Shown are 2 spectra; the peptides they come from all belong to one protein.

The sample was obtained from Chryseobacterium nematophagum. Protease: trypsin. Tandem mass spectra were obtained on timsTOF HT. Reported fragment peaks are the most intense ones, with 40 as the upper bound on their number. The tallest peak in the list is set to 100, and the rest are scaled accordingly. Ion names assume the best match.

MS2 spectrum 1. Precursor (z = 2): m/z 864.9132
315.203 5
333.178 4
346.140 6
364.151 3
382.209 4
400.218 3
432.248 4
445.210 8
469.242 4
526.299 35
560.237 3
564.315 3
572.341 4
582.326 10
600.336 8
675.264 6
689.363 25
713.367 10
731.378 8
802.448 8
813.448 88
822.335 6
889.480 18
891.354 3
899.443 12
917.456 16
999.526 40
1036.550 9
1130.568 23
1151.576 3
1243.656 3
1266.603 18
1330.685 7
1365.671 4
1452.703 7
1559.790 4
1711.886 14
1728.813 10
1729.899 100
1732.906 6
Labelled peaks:
y3 +PAK	315.203
y5 +PN	526.299
y6 +Y	689.363
y7 +L	802.448
y8 +S	889.480
y9 +F	1036.550
y10 +D	1151.576
y11 +D	1266.603
y12 +V	1365.671
y13 +S	1452.703
b3 +EFS	364.151
b3-H2O	346.140
b4-H2O	445.210
b5-H2O	560.237
b6-H2O	675.264
b7-H2O	822.335
precursor	1728.813
Ranked matches:
  EFSVDDFSLYPNPAK - firm, 99%
Likely also present: LGTGASLMWPGNIVQGK, 2+, precursor 864.96. Ions: b5 400.218, b7 600.336, b8 731.378, b9 917.456

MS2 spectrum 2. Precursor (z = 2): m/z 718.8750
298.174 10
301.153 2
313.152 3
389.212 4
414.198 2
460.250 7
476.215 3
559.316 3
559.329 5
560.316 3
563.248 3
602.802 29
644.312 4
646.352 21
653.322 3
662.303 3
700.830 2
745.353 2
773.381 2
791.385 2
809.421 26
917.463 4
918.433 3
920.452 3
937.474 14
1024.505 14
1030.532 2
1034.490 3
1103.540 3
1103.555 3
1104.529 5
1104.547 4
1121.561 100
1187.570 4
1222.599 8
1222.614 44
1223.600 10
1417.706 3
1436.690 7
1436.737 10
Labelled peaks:
y4	389.212
y5 +A	460.250
y6 +V	559.316
y7 +S	646.352
y8 +Y	809.421
y9 +Q	937.474
y10 +S	1024.505
y11 +P	1121.561
y12 +T	1222.599
b7	791.385
y3-NH3	301.153
y9-NH3	920.452
y11-H2O	1103.555
y11-NH3	1104.529
y12-H2O 2+	602.802
y13-H2O 2+	653.322
b3-H2O	298.174
b7-H2O	773.381
b10-H2O	1030.532
precursor	1436.737
internal-PSQ	313.152
internal-TPSQ	414.198
internal-PSQY	476.215
internal-PSQYS	563.248
y12 isotope	1223.600
Ranked matches:
  ITTPSQYSVAANGK - firm, 99%

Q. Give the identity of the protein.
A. Aminopeptidase N (D1632_13225, A0A3M7L965).

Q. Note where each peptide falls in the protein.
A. ITTPSQYSVAANGK (190-203), EFSVDDFSLYPNPAK (568-582).

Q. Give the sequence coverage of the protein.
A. Coverage by residue: 29 of 641 (5%).